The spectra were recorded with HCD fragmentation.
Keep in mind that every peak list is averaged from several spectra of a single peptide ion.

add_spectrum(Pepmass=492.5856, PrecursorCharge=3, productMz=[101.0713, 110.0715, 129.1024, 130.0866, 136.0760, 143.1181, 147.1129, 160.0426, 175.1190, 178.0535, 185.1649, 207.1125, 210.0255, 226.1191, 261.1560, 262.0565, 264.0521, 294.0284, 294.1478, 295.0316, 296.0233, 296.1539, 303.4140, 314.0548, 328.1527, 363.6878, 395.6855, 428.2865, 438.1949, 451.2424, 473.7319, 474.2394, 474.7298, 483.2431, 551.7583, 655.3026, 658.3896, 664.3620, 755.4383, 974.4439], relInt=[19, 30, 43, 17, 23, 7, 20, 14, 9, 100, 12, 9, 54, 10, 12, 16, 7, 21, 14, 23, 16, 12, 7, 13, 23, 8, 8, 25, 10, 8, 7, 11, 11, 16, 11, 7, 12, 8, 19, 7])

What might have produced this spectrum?
VRHM[+15.9949]DYGVQINK 99%

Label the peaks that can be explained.
Imm-Q = 101.0713 | Imm-H = 110.0715 | y1-H2O = 129.1024 | y1-NH3 = 130.0866 | Imm-Y = 136.0760 | y1 = 147.1129 | y2 = 261.1560 | b5(2+) = 328.1527 | b7(2+) = 438.1949 | b9(2+) = 551.7583 | b5 = 655.3026 | y6 = 658.3896 | b8 = 974.4439

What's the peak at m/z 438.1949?
Peak at m/z 438.1949, assigned b7(2+): the first 7 residues (VRHMDYG), charge 2+.

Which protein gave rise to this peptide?
Ribonucleoside-diphosphate reductase 1 subunit alpha (nrdA, P00452), residues 330 to 341.

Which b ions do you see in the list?
b5, b7, b8 and b9.